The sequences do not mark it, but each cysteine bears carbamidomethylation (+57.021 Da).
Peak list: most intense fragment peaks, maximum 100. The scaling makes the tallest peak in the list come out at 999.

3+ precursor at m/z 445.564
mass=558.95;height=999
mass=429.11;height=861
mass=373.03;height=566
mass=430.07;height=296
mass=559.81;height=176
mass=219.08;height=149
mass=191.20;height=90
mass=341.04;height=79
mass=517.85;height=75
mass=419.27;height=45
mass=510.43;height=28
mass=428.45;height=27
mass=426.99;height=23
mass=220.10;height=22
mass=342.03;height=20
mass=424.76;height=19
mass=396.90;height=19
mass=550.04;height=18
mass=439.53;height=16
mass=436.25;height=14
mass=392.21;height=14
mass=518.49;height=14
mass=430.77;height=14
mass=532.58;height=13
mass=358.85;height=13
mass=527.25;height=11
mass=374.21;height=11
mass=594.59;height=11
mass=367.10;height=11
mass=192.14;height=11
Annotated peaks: y(10)³⁺ at 373.03; b(2) +FA at 219.08; b(4) +PI at 429.11; a(2) at 191.20; y(10)²⁺ or y(5) at 558.95; b(4)+i at 430.07
Sequence: FAPIVTM[Oxidation]THSSK, probability 85%; else FAPIVTMTH[Oxidation]SSK, probability 5%
The fragments leave the site open.
PTMs: oxidation on M7 | Cleavages seen: 2 of 11 | Precursor neutral mass: 1333.670 Da | Residues the ladder does not order: F1-A2, P3-I4, V5-K12

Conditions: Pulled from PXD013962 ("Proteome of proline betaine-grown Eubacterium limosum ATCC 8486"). This one is from Eubacterium limosum. enzyme=trypsin. Measured on Orbitrap Fusion. The fragment scans are low resolution (about ±0.5 m/z).